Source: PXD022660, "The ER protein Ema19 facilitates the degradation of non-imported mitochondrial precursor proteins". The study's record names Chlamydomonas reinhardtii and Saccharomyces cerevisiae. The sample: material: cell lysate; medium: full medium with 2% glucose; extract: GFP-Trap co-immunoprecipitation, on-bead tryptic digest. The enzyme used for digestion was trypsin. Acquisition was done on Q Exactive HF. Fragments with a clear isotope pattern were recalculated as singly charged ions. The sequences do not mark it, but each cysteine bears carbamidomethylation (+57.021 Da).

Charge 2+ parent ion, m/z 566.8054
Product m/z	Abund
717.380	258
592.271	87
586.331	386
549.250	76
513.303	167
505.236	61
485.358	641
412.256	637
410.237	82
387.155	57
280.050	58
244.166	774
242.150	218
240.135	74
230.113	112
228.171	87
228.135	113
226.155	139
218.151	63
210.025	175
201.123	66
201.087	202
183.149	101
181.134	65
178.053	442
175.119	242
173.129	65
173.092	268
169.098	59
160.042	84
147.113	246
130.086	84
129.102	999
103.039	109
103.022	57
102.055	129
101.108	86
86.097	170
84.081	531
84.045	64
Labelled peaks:
ion	m/z
y1	147.113
y2	244.166
y4	412.256
y5	513.303
b2	228.171
y1-H2O	129.102
y1-NH3	130.086
y2-H2O	226.155
a1	101.108
Imm-Q-NH3	84.045
Imm-K-NH3	84.081
Ranked matches:
1) KVTQM[+31.9898]TPAPK	good
Mods: dioxidation on M5
Monoisotopic mass: 1131.5958 Da
Mass error: +0.4 ppm
Share of listed intensity explained: 46%
Backbone bonds with an ion: 5 of 9
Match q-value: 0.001
Measured neutral mass: 1131.596 Da
Stretches of unproven order: K1-V2, T3-M5, P7-A8